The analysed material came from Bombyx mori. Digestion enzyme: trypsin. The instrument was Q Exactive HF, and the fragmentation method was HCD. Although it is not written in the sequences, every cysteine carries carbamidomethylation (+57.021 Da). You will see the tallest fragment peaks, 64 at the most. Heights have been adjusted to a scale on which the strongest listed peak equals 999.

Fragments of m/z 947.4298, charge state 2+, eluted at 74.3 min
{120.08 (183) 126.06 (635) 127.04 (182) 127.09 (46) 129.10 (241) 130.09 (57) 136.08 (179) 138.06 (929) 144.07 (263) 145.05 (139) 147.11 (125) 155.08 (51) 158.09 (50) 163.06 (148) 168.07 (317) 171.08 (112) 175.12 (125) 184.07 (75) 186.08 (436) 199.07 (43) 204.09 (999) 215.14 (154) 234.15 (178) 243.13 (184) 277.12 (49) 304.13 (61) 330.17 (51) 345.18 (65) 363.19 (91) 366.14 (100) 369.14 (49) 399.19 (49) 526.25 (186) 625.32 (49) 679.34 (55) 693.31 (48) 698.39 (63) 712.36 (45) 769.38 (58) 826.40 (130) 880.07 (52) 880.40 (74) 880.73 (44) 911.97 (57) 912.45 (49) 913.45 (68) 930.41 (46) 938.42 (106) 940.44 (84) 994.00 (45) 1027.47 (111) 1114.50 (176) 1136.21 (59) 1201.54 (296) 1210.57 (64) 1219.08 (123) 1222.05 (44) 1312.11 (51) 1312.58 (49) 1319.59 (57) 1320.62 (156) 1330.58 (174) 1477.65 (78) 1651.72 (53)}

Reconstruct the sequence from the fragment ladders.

Given a precursor m/z of 947.4298 and a charge of 2+, the neutral mass equals 1892.845 Da.

From the C-terminus, the y series, with water plus one proton (19.018) as its origin:
y1 147.11: +128.09 = K
y2 234.15: +87.04 = S
y3 363.19: +129.04 = E
y4 526.25: +163.06 = Y
y5 625.32: +99.07 = V
y6 712.36: +87.04 = S
y7 769.38: +57.02 = G
y8 826.40: +57.02 = G
y9 940.44: +114.04 = N
y10 1027.47: +87.03 = S
y11 1114.50: +87.03 = S
y12 1201.54: +87.04 = S
y13 1330.58: +129.04 = E
y14 1477.65: +147.07 = F
y16 1651.72: +174.07 = maybe S + S
From the end of the y ladder to the whole peptide (MH+): 242.13 = possibly E + L/I, or K + N (order not shown)

The b ladder begins at 1.007 (a proton) and is read from the N-terminus:
b2 243.13: +242.12 = possibly E + L/I, or K + N (order not shown)
b3 330.17: +87.04 = S
b 693.31: +363.14 = a gap, left open

Across the two ladders, b 330.17 to the complement of y 1477.65: 87.04 = S

Sequence with mass gaps: [242.12 Da]SSFESSSNGGSVYESK.

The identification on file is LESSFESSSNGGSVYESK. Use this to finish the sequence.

The gap of 242.12 is LE, calculated 242.127.
Total: 1892.828 Da calculated, 1892.845 Da from the precursor.

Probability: 0.99
Peak annotations: 1201.54 [y12] | 129.10 [y1-H2O] | 526.25 [y4] | 243.13 [b2] | 120.08 [imm. F] | 136.08 [imm. Y] | 234.15 [y2] | 1114.50 [y11] | 1330.58 [y13] | 215.14 [a2] | 826.40 [y8] | 147.11 [y1] | 1027.47 [y10] | 938.42 [p-H2O^2] | 363.19 [y3] | 940.44 [y9] | 1477.65 [y14] | 345.18 [y3-H2O] | 769.38 [y7] | 130.09 [y1-NH3] | 1651.72 [y16] | 330.17 [b3] | 399.19 [b4-H2O] | 625.32 [y5] | 693.31 [b6] | 712.36 [y6]